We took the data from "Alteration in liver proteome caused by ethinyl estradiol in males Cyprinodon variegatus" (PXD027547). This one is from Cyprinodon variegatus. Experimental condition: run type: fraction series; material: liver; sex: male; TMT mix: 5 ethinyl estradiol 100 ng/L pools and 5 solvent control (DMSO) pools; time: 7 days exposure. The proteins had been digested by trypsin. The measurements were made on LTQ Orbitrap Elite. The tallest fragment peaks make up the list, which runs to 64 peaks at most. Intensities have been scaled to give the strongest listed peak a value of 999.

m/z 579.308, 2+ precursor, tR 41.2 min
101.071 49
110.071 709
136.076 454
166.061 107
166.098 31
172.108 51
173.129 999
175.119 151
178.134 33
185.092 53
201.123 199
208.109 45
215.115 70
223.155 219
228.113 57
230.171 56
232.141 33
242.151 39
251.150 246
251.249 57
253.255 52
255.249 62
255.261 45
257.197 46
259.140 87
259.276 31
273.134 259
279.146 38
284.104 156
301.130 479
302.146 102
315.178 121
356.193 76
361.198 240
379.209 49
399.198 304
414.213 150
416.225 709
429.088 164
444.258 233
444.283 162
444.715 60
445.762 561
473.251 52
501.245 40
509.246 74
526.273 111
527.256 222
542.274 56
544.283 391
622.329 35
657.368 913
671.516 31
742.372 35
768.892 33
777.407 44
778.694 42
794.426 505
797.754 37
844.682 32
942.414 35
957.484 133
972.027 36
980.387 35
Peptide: TVYHLQPSGR, 99%
Molecular formula: C51H80N16O15
Theoretical neutral mass: 1156.5989 Da
Matched intensity: 72%
Cleavages seen: 7 of 9
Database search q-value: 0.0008
Protein match: S-adenosylmethionine synthase (A0A3Q2E5V5)
Species: Cyprinodon variegatus
Observed mass: 1156.601 Da
Residues the ladder does not order: T1-V2, P7-S8
Annotated peaks:
101.071	imm(Q)
110.071	imm(H)
136.076	imm(Y)
173.129	a2
175.119	y1
185.092	PS internal
201.123	b2
215.115	y2-17
223.155	HL-28 internal
232.141	y2
242.151	LQ internal
251.150	HL internal
273.134	YH-28 internal
301.130	YH internal
302.146	y3-17
379.209	HLQ internal
399.198	y4-17
414.213	YHL internal
416.225	y4
473.251	a4
501.245	b4
526.273	y5-18
527.256	y5-17
542.274	YHLQ internal
544.283	y5
657.368	y6
777.407	y7-17
794.426	y7
957.484	y8